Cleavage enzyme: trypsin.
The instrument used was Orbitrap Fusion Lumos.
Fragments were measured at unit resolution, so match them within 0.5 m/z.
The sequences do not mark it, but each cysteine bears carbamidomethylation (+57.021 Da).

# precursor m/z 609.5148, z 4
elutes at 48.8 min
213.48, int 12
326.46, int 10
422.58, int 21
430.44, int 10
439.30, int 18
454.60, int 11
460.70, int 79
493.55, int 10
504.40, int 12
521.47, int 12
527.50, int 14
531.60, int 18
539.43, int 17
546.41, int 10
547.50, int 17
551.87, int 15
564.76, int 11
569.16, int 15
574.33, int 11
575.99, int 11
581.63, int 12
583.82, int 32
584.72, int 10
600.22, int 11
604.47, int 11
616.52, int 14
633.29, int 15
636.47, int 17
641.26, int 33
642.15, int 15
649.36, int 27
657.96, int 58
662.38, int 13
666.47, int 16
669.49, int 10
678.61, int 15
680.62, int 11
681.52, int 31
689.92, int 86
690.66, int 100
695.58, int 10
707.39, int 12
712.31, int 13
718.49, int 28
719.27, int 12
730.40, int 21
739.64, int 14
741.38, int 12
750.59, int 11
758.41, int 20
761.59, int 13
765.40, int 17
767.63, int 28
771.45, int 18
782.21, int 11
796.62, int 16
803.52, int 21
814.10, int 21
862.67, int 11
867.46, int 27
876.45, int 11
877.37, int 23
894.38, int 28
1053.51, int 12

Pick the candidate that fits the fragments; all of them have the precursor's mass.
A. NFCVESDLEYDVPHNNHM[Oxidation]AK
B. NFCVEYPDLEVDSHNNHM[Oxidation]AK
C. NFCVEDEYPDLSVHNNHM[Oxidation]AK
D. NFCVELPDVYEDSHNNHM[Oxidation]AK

C, namely NFCVEDEYPDLSVHNNHM[Oxidation]AK.

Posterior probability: 99%
Assignments: y6 730.40 | y7 867.46 | y9 1053.51 | y10++ 583.82 | y11++ 641.26 | y12++ 689.92 | y12+++ 460.70 | y13++ 771.45 | b6 765.40 | b7 894.38 | b7-NH3 877.37